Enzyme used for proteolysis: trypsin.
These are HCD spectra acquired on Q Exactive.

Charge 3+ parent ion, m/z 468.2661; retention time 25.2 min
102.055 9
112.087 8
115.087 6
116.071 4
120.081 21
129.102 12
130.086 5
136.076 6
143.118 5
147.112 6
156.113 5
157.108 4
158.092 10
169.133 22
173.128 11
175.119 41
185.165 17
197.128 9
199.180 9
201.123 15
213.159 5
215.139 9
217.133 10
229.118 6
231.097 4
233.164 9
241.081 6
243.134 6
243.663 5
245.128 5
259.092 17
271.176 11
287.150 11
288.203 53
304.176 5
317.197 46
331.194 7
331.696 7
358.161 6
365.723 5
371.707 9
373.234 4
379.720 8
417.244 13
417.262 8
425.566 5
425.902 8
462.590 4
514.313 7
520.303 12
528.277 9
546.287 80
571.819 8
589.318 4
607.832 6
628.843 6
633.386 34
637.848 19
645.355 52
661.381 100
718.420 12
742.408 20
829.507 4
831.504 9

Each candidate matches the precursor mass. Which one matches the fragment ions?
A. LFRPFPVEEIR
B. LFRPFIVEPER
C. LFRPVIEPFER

A, peptide LFRPFPVEEIR.

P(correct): 99%
Fragment annotation: 175.119 y1; 288.203 y2; 417.244 y3; 546.287 y4; 645.355 y5; 742.408 y6; 371.707 y6²⁺; 571.819 y9²⁺; 417.262 b3; 514.313 b4; 661.381 b5; 331.194 b5²⁺; 379.720 b6²⁺; 157.108 y1-H2O; 158.092 y1-NH3; 271.176 y2-NH3; 528.277 y4-H2O; 233.164 a2; 633.386 a5; 462.590 prec-NH3³⁺; 169.133 internal PV-CO; 197.128 internal PV; 201.123 internal VE-CO; 215.139 internal EI-CO; 217.133 internal PF-CO; 229.118 internal VE; 231.097 internal EE-CO; 241.081 internal EE-H2O; 243.134 internal EI; 245.128 internal PF; 259.092 internal EE; 304.176 internal FR; 358.161 internal VEE; 102.055 immonium E; 112.087 immonium R-NH3; 120.081 immonium F